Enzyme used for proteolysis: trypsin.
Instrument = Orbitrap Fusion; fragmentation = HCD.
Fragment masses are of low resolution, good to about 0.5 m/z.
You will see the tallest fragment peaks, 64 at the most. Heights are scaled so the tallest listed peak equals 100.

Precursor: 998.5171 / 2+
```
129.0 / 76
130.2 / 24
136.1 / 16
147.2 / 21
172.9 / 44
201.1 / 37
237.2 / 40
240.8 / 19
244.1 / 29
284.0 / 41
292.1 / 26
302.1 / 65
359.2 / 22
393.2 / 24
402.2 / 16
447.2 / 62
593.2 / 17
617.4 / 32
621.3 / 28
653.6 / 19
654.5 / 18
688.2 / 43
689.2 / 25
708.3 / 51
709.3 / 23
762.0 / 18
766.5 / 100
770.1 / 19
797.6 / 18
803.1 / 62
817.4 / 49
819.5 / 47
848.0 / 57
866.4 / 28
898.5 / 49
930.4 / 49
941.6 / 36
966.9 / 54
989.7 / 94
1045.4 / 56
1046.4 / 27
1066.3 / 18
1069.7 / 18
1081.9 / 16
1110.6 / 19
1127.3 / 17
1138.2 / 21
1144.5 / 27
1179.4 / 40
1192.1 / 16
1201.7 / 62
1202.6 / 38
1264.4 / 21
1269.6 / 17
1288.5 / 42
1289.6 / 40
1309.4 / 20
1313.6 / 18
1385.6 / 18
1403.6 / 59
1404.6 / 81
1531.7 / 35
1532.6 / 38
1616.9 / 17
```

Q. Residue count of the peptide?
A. Its length is 19 residues.

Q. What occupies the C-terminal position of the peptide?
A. K (lysine).

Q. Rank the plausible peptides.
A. {"SLTYKDSGVDIEAGNSLVK": 0.99}

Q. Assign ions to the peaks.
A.
| m/z | ion |
|---|---|
| 129.0 | y1-H2O+ |
| 136.1 | Imm-Y |
| 147.2 | y1+ |
| 172.9 | a2+ |
| 201.1 | b2+ |
| 284.0 | b3-H2O+ |
| 302.1 | b3+ |
| 359.2 | y3+ |
| 447.2 | b4-H2O+ |
| 593.2 | b5+ |
| 617.4 | y6+ |
| 688.2 | y7+ |
| 689.2 | y7+ isotope |
| 708.3 | b6+ |
| 709.3 | b6+ isotope |
| 766.5 | y15++ |
| 817.4 | y8+ |
| 819.5 | b16++ |
| 848.0 | y16++ |
| 898.5 | y17++ |
| 930.4 | y9+ |
| 989.7 | precursor-H2O++ |
| 1045.4 | y10+ |
| 1046.4 | y10+ isotope |
| 1066.3 | b10+ |
| 1144.5 | y11+ |
| 1179.4 | b11+ |
| 1201.7 | y12+ |
| 1202.6 | y12+ isotope |
| 1288.5 | y13+ |
| 1289.6 | y13+ isotope |
| 1385.6 | y14-H2O+ |
| 1403.6 | y14+ |
| 1531.7 | y15+ |
| 1532.6 | b15-H2O+ |

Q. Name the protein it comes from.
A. Trifunctional purine biosynthetic protein adenosine-3 (gart.L, A0A1L8HCS3), residues 434 to 452.

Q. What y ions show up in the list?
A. y1, y3, y6, y7, y8, y9, y10, y11, y12, y13, y14, y15, y16 and y17.

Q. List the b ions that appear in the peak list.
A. b2, b3, b5, b6, b10, b11 and b16.

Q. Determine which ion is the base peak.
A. The ion observed at m/z 766.5 is y15++. It represents the last 15 residues (KDSGVDIEAGNSLVK), charge 2+.